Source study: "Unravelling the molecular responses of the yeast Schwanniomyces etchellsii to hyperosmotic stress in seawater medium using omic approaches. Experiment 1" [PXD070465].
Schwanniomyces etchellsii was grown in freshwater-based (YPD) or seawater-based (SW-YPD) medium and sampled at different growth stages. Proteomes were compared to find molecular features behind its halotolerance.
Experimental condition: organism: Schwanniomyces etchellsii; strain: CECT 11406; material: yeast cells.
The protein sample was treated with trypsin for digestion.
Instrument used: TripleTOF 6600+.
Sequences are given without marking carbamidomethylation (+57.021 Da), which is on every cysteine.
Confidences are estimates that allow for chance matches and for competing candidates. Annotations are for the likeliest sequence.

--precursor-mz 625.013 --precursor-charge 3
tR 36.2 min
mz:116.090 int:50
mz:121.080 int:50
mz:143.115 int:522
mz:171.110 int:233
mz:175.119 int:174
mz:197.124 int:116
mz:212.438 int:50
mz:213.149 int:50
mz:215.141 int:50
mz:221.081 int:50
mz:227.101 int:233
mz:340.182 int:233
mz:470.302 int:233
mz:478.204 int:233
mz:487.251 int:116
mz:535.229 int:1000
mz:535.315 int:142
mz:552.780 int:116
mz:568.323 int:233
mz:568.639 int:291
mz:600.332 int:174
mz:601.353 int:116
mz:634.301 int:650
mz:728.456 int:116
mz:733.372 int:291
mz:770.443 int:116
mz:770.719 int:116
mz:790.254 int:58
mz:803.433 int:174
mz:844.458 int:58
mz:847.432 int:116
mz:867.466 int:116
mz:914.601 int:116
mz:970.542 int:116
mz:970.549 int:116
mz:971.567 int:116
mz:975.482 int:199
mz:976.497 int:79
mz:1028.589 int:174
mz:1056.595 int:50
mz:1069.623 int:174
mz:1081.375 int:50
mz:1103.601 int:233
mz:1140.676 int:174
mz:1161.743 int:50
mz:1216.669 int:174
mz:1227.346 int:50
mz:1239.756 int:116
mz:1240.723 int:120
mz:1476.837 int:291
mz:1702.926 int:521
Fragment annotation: {"y1 +R": 175.119, "y4 +GMD": 478.204, "y5 +G": 535.229, "y6 +V": 634.301, "y7 +V": 733.372, "y9 +EL": 975.482, "y10 +K": 1103.601, "y11 +L": 1216.669, "y13 +LF": 1476.837, "y14^2 +E": 803.433, "y15 +P": 1702.926, "b2 +VA": 171.110, "b7": 770.443, "b10 +KEL": 1140.676, "b11 +V": 1239.756, "y11-NH3^2": 600.332, "a2": 143.115, "internal PE": 227.101, "internal PELF": 487.251}
Leading candidate: VAPELFLKELVVGGMDR
Confidence: high, 99%
Also possible: nothing close
Backbone bonds with an ion: 11 of 16 | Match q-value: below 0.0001 | Precursor neutral mass: 1872.017 Da | Order taken from the database: V1-A2, L5-F6, E9-L10, G14-D16